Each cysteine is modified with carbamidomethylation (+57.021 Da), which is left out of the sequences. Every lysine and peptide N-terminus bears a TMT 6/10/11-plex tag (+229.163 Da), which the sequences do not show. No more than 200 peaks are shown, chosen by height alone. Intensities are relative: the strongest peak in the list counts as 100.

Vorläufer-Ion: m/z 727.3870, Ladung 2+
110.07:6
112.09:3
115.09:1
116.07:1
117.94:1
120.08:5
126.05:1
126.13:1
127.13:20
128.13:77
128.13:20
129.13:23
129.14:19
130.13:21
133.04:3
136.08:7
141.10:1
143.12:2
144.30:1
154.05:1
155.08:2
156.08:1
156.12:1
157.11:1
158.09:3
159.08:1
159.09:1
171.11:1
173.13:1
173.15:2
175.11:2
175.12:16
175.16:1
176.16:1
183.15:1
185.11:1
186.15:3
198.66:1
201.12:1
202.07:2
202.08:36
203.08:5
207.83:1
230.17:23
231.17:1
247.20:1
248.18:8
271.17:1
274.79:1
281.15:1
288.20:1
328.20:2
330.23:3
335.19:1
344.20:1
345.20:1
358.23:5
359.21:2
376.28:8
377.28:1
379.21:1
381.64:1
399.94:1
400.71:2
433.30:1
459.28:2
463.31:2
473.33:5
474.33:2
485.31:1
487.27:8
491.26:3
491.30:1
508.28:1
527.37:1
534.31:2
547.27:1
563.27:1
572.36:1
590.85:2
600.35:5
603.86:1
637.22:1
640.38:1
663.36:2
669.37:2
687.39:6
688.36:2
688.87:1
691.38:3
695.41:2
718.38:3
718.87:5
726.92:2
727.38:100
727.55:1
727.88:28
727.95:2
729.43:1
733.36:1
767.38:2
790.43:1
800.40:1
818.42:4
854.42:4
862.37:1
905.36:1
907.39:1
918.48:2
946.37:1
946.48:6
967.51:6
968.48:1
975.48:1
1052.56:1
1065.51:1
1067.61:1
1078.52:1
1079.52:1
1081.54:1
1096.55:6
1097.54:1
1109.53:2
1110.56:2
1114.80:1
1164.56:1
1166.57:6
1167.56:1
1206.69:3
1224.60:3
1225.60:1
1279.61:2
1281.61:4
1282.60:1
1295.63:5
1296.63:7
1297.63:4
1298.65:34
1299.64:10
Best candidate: QEISMQYGIR (prob. 99%)
PTMs: only the fixed ones; Cleavages seen: 9 of 9; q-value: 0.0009; Neutral mass: 1452.759 Da; Specificity: one end was not made by the enzyme; Stretches of unproven order: none
Fragment matches:
mz,ion
112.09,imm(R-17)
126.13,reporter ion
127.13,reporter ion
128.13,reporter ion
128.13,reporter ion
129.13,reporter ion
129.14,reporter ion
130.13,reporter ion
136.08,imm(Y)
157.11,y1-18
158.09,y1-17
175.12,y1
230.17,intact tag
231.17,intact tag M+1
271.17,y2-17
288.20,y2
328.20,y3-17
330.23,a1
358.23,b1
459.28,a2
487.27,b2
491.26,y4-17
508.28,y4
572.36,a3
600.35,b3
669.37,b4-18
687.39,b4
718.38,parent-18(2+)
718.87,parent-17(2+)
767.38,y6
790.43,a5
800.40,b5-18
818.42,b5
854.42,y7
946.48,b6
967.51,y8
1078.52,y9-18
1079.52,y9-17
1096.55,y9
1109.53,b7
1166.57,b8

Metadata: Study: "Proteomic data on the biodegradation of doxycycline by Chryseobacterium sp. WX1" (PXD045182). Organism of origin: Chryseobacterium sp. P567. Digest: trypsin. Data were collected with HCD fragmentation on Orbitrap Exploris 480.